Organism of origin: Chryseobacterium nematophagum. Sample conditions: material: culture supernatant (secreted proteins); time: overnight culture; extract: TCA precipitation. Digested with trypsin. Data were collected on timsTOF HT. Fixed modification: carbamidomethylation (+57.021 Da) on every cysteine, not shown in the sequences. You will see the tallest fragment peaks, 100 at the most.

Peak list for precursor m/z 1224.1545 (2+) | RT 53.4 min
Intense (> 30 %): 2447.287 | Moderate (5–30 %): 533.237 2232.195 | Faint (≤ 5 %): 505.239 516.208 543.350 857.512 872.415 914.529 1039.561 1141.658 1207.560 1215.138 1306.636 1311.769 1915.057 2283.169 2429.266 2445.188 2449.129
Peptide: TNPGYPIEYTAVNIGSNLPVTVK (very likely, 90%)
Mods: none
Molecular formula: C111H175N27O35
Calculated mass: 2446.2744 Da
Precursor neutral mass: 2446.294 Da
Matched peaks: precursor at 2447.29; y21 at 2232.20; b5 at 533.24; y5 at 543.35; y9 at 914.53; y18 at 1915.06; y11 at 1141.66; a5 at 505.24; b8 at 872.42; b12 at 1306.64; b22-H2O at 2283.17; precursor-H2O(2+) at 1215.14; b5-NH3 at 516.21; b11 at 1207.56; y8 at 857.51; y13 at 1311.77; y19(2+) at 1039.56